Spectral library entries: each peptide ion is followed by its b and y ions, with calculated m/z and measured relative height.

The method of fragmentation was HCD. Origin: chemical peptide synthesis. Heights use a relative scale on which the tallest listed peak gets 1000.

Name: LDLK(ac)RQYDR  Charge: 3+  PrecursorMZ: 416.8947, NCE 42
175.1190: 1000 [y1]
229.1183: 120 [b2]
290.1459: 90 [y2]
369.1881: 70 [y5^2]
453.2092: 140 [y3]
454.2408: 140 [y6^2]
510.7829: 550 [y7^2]
537.7825: 30 [b8^2]
568.2964: 380 [y8^2]
581.2678: 250 [y4]

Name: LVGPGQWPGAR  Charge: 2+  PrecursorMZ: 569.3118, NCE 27
175.1190: 20 [y1]
213.1598: 140 [b2]
270.1812: 50 [b3]
303.1775: 20 [y3]
400.2303: 290 [y4]
434.7249: 370 [y8^2]
463.2356: 1000 [y9^2]
512.7698: 130 [y10^2]
552.3140: 20 [b6]
586.3096: 220 [y5]
714.3682: 30 [y6]
738.3933: 20 [b7]
771.3896: 80 [y7]
868.4424: 90 [y8]
925.4639: 480 [y9]
1024.5323: 20 [y10]

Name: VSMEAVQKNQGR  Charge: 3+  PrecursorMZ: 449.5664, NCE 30
175.1190: 30 [y1]
187.1077: 170 [b2]
232.1404: 50 [y2]
301.6721: 10 [y5^2]
360.1990: 70 [y3]
365.7014: 50 [y6^2]
415.2356: 110 [y7^2]
450.7541: 370 [y8^2]
474.2419: 240 [y4]
515.2755: 320 [y9^2]
518.2279: 50 [b5]
580.7957: 440 [y10^2]
602.3369: 330 [y5]
624.3117: 1000 [y11^2]
730.3954: 540 [y6]
829.4639: 220 [y7]
900.5010: 200 [y8]
1029.5436: 150 [y9]

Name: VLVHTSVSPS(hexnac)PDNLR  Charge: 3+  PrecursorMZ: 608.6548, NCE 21
307.6665: 380 [y5^2]
402.2459: 60 [y3]
412.2372: 140 [b8^2]
449.2871: 140 [b4]
550.3348: 60 [b5]
614.3256: 800 [y5]
637.3668: 60 [b6]
736.4352: 440 [b7]
823.4672: 1000 [b8]